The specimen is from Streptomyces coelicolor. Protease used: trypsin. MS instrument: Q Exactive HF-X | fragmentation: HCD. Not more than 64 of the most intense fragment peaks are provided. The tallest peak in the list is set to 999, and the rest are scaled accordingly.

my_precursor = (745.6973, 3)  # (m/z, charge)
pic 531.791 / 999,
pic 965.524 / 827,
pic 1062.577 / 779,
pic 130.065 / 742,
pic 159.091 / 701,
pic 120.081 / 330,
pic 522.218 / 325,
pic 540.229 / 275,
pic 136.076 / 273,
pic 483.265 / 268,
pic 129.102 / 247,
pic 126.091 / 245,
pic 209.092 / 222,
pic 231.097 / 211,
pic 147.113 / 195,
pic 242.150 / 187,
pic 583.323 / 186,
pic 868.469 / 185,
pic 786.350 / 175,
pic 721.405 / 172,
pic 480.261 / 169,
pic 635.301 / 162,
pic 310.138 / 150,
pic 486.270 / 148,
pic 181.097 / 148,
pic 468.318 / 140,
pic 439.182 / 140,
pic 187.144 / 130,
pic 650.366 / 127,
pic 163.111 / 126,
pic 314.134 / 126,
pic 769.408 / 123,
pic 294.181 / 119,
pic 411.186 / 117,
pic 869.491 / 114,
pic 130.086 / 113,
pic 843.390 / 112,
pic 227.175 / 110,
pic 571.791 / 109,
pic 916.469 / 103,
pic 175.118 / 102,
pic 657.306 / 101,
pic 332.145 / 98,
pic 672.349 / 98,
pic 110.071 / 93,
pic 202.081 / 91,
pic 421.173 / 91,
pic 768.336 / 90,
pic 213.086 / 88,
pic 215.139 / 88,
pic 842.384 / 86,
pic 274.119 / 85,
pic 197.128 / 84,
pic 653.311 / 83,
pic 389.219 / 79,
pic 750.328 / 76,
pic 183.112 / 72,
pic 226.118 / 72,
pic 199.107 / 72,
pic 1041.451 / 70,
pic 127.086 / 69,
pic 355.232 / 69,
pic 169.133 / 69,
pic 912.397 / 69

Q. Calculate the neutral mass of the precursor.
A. The value is 2234.070 Da, the product of (m/z − 1.00728) and 3.

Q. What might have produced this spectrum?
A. EPTETLDWSNPPFAK[Acetyl]WFK - confident

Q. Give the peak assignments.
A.
120.081,imm F
126.091,imm K(ac)-NH3
129.102,y1-H2O
130.086,y1-NH3
147.113,y1
159.091,imm W
187.144,internal-TL-CO
197.128,internal-TL-H2O
199.107,a2
202.081,internal-SN
209.092,b2-H2O
213.086,internal-TE-H2O
215.139,internal-TL
231.097,internal-TE
242.150,internal-AK[Acetyl]
274.119,internal-WS
294.181,y2
310.138,b3-H2O
314.134,internal-TET-H2O
332.145,internal-TET
389.219,internal-FAK[Acetyl]
439.182,b4-H2O
480.261,y3
483.265,y7 2+
486.270,internal-PFAK[Acetyl]
531.791,y8 2+
540.229,b5-H2O
583.323,internal-PPFAK[Acetyl]
650.366,y4
653.311,b6-H2O
657.306,internal-PTETLD
672.349,internal-PFAK[Acetyl]W
721.405,y5
768.336,b7-H2O
769.408,internal-PPFAK[Acetyl]W
786.350,b7
868.469,y6
965.524,y7
1041.451,b9-H2O
1062.577,y8

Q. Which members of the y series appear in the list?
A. y1, y2, y3, y4, y5, y6, y7 and y8.

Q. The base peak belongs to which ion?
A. Peak m/z 531.791 -> y8 2+: the last 8 residues (PPFAKWFK), charge 2+.

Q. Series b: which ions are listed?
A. b7.